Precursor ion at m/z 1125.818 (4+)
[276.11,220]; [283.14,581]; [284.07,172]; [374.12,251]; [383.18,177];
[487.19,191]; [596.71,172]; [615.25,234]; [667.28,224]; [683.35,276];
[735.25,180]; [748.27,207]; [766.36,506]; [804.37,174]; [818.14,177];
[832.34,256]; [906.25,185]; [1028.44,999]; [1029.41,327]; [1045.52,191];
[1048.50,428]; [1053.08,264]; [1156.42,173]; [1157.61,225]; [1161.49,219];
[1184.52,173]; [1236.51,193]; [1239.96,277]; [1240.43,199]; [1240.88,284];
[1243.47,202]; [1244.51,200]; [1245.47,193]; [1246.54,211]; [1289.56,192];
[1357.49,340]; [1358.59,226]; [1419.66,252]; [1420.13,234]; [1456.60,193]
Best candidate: LHTD(-h2o)AFVPGQPFELQFLVLENEYQVFVNSKPIC(cam)QFAHR, probability 30%; LHT(-h2o)DAFVPGQPFELQFLVLENEYQVFVNSKPIC(cam)QFAHR, probability 5%
The fragments leave the site open.
Measured neutral mass: 4499.243 Da
Fragment assignments (best match):
y8	1028.44
b7	766.36
b10	1048.50
y11	1357.49
y8+i	1029.41
b15^2	832.34
y23^2	1419.66
y11+i	1358.59
b6	667.28
b7-H2O	748.27
y10	1243.47
y20^2	1240.43
y12	1456.60
y21^2	1289.56
y3	383.18
y9	1156.42

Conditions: Proteins were cut into peptides with trypsin. Ion dissociation was performed by HCD. Fragment masses are of low resolution, good to about 0.5 m/z.